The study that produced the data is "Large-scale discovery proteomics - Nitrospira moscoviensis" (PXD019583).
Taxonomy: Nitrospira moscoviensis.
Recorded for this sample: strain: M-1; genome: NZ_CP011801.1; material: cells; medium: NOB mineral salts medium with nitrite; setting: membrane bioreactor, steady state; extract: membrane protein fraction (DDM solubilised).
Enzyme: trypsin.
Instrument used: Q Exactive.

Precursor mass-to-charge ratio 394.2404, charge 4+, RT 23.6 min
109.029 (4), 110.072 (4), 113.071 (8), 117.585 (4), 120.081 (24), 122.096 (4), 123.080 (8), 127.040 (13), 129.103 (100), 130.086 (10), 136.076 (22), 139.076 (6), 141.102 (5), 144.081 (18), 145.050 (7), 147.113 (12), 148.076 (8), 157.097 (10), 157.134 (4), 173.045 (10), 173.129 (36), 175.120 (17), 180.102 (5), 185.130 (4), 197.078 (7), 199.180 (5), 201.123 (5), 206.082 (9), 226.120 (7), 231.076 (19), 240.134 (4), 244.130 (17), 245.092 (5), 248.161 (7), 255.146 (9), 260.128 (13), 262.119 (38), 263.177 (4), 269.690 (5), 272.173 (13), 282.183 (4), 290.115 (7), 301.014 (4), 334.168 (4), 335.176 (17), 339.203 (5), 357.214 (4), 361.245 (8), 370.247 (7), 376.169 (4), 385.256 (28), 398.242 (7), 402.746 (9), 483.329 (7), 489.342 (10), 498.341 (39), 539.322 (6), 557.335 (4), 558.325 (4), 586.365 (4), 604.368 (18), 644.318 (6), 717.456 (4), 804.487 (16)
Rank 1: LKLAGMGVSIDKLTK (highly likely)
Molecular formula: C70H128N18O20S
Theoretical neutral mass: 1572.9273 Da
Bond coverage: 8 of 14
Protein: Adenosylhomocysteinase (ahcY, A0A0K2G8F8)
Location: 391-405
Species: Nitrospira moscoviensis
Residues whose order the peaks leave open: L1-G5, M6-V8
Interpreted peaks:
| m/z | ion |
|---|---|
| 147.11 | y1 |
| 248.16 | y2 |
| 361.25 | y3 |
| 489.34 | y4 |
| 604.37 | y5 |
| 717.46 | y6 |
| 804.49 | y7 |
| 402.75 | y7++ |
| 483.33 | b5 |
| 129.10 | y1-H2O |
| 130.09 | y1-NH3 |